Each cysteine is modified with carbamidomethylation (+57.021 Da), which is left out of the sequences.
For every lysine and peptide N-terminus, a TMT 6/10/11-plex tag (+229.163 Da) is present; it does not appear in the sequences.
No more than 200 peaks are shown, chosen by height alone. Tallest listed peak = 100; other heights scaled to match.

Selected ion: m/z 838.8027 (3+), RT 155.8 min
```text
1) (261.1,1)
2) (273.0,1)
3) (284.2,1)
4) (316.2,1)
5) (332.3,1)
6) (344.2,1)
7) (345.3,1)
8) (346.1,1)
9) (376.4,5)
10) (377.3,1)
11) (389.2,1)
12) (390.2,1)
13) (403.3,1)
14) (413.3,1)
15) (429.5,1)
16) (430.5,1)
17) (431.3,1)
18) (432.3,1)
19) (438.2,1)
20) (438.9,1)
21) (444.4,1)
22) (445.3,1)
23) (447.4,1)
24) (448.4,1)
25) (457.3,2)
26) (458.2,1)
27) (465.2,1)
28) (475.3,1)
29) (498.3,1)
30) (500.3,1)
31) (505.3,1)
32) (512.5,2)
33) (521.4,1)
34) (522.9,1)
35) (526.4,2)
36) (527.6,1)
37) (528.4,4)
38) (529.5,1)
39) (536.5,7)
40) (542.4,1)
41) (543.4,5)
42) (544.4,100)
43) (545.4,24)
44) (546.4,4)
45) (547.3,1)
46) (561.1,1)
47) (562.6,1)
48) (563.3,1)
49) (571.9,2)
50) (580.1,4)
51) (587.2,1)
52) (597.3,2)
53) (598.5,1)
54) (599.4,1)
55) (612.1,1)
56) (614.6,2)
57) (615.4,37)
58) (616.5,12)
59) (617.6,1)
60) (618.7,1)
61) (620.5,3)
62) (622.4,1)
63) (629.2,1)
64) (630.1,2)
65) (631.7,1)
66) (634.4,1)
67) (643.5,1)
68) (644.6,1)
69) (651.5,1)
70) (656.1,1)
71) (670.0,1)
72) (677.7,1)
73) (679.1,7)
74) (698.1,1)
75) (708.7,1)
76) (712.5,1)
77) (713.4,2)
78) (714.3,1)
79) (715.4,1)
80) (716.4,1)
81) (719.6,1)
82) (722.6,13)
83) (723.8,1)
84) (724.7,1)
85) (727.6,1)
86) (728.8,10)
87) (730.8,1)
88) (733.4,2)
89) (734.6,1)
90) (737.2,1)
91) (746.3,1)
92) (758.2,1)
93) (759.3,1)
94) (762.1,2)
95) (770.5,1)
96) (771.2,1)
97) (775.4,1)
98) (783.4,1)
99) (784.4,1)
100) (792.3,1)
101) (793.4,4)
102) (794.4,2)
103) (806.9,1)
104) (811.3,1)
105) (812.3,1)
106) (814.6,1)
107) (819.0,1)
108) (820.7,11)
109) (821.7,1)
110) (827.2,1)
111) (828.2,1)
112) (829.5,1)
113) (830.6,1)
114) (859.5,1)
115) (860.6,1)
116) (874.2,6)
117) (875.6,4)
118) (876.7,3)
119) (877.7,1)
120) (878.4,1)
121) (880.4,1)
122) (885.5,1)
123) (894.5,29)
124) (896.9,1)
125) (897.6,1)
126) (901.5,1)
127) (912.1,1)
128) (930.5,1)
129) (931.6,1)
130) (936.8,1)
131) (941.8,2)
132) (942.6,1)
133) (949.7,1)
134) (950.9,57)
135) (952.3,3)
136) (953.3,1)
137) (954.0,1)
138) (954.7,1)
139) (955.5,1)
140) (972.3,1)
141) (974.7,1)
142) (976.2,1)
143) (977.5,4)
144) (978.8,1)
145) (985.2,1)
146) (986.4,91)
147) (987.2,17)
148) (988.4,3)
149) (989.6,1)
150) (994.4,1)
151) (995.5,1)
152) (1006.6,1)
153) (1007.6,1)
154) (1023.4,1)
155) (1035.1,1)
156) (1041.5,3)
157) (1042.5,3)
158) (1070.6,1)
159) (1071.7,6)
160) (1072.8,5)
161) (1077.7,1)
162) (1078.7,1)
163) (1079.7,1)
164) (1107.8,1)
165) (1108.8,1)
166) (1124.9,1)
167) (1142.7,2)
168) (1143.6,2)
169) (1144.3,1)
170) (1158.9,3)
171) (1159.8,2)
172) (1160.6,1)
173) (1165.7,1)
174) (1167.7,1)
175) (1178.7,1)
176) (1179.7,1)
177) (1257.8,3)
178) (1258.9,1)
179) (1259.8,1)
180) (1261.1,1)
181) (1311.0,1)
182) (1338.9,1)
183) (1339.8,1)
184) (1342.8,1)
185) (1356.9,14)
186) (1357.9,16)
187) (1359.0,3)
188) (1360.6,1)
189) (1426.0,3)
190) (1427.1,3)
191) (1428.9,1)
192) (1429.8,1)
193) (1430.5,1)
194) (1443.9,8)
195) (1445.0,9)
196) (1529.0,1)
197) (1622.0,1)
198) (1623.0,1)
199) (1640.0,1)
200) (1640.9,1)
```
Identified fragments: 376.4: y1 +K | 544.4: y3 +PA | 615.4: y4 +A | 875.6: y6 +FL | 1071.7: y8 +PV | 536.5: y8²⁺ | 1158.9: y9 +S | 580.1: y9²⁺ | 543.4: b3 +DVV | 793.4: b5 +SY | 894.5: b6 +T | 1041.5: b7 +F | 1142.7: b8 +T | 1356.9: b10 +DV | 679.1: b10²⁺ | 1443.9: b11 +S | 722.6: b11²⁺ | 820.7: b13²⁺ +PV | 950.9: b15²⁺ +FL | 713.4: b11-H2O²⁺ | 762.1: b12-H2O²⁺ | 728.8: y12-H2O²⁺ or y5 | 986.4: b16²⁺ or y16²⁺ | 377.3: y1 13C | 545.4: y3 13C | 616.5: y4 13C | 794.4: b5 13C | 1042.5: b7 13C | 1072.8: y8 13C | 1143.6: b8 13C | 1159.8: y9 13C | 1445.0: b11 13C
Rank 1: DVVSYTFTDVSPVFLAPAK (99%)
Mods: only the fixed ones
Formula: C113[13C]8H186N22[15N]2O33
Precursor mass error: +1.6 ppm
Explained intensity: 74%
Bond coverage: 11 of 18
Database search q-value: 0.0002
Protein: Narbonolide/10-deoxymethynolide synthase PikA1 (PAPYR_8948, A0ABQ8U9J5)
Observed mass: 2513.386 Da

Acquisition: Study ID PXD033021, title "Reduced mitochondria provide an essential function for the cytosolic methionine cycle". The specimen is from Paratrimastix pyriformis. Conditions of this sample: material: cells; tmt channels: differential centrifugation subcellular fractions (LOPIT). Digestion: trypsin. Mass spectrometer Orbitrap Fusion, fragmentation CID. The fragment scans are low resolution (about ±0.5 m/z).